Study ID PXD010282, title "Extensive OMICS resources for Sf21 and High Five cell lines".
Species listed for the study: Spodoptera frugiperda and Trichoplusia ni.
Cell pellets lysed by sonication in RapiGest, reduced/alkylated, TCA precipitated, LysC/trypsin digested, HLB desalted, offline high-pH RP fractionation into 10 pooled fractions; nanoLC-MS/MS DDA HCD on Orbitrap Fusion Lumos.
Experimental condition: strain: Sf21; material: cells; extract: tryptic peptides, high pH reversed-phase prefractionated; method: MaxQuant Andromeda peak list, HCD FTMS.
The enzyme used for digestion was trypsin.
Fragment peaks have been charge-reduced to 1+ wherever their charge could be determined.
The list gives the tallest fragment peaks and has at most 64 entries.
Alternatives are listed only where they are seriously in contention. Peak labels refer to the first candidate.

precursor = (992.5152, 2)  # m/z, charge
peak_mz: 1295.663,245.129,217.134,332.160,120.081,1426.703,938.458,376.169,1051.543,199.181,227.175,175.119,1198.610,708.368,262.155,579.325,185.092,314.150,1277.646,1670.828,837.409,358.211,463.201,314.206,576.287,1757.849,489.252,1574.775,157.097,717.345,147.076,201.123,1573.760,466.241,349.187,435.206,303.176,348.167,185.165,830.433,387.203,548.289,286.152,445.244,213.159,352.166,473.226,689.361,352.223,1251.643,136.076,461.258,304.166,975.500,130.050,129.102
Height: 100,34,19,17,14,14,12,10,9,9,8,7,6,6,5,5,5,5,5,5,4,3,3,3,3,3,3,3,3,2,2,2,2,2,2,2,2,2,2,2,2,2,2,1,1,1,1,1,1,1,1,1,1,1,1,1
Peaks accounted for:
F immonium 120.081
Y immonium 136.076
internal SP-CO 157.097
y1 175.119
internal SP 185.092
a2 199.181
internal LS 201.123
internal PF-CO 217.134
b2 227.175
internal PF 245.129
y2-NH3 286.152
y2 303.176
internal SPF-H2O 314.150
b3 314.206
internal SPF 332.160
internal PFL 358.211
internal PFM 376.169
internal LSPF 445.244
internal SPFM 463.201
y3 466.241
internal LTEE 473.226
internal MPFL 489.252
y4 579.325
y5 708.368
internal PFLTEE 717.345
y6 837.409
y7 938.458
y8 1051.543
y9 1198.610
y10-H2O 1277.646
y10 1295.663
y11 1426.703
y12 1573.760
y12 iso1 1574.775
y13 1670.828
y14 1757.849
Potential peptides:
1. LLSPFMPFLTEELYQR (prob. 99%)
Modified residues: none; Elemental formula: C94H142N20O25S; Calculated mass: 1983.0176 Da; Precursor error: -0.9 ppm; Explained intensity: 90%; Order not fixed by the main ion series: none